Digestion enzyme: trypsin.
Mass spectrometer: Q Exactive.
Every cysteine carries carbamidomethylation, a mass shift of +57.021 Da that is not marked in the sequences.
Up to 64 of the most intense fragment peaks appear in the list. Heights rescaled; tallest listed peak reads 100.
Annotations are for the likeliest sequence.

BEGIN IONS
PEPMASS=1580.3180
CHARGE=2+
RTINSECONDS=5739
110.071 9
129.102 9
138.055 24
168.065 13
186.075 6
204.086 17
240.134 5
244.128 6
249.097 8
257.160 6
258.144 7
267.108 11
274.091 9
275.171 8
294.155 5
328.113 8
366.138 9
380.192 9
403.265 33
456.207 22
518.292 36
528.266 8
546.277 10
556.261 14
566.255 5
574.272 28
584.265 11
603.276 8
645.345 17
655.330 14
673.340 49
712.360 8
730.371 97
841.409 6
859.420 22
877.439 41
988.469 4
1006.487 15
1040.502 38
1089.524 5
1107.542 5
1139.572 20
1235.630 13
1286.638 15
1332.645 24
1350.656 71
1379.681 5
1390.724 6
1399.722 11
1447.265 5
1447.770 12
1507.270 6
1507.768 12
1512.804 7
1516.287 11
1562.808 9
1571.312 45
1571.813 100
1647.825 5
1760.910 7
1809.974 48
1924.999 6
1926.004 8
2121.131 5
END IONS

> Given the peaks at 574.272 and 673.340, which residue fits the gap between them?
That is a gap of 99.068, so it matches valine (V) (residue mass 99.068).

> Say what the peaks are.
prec-NH3++ = 1571.813 | y(6) = 730.371 | b(11) = 1350.656 | b(6) = 673.340 | y(15) = 1809.974 | prec-H2O++ = 1571.312 | y(7) = 877.439 | y(8) = 1040.502 | y(4) = 518.292 | y(3) = 403.265 | b(5) = 574.272 | b(11)-H2O = 1332.645 | int. PDDK = 456.207 | b(7) = 859.420 | y(9) = 1139.572 | a(6) = 645.345 | y(10) = 1286.638 | b(8) = 1006.487 | b(6)-H2O = 655.330 | b(5)-H2O = 556.261 | b(10) = 1235.630 | b(25)++ iso1 = 1507.768 | y(24)++ iso1 = 1447.770 | int. PDDKQ = 584.265 | b(2) = 267.108 | y(11) = 1399.722 | a(5) = 546.277 | b(3) = 380.192 | y(1)-H2O = 129.102 | Imm-H = 110.071 | int. PDD = 328.113 | b(2)-H2O = 249.097 | y(16) iso1 = 1926.004 | y(6)-H2O = 712.360 | y(2) = 275.171 | y(2)-NH3 = 258.144 | y(12) = 1512.804 | b(15) = 1760.910 | b(7)-H2O = 841.409 | y(2)-H2O = 257.160 | y(23)++ = 1390.724 | b(25)++ = 1507.270 | y(16) = 1924.999 | int. KD = 244.128 | y(24)++ = 1447.265 | int. GHV = 294.155 | b(9) = 1107.542 | b(14) = 1647.825 | b(9)-H2O = 1089.524 | b(8)-H2O = 988.469

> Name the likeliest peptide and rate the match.
EHIGHVWFTKDPSIILFVYFPDDKQK
Confidence: near certain, 99%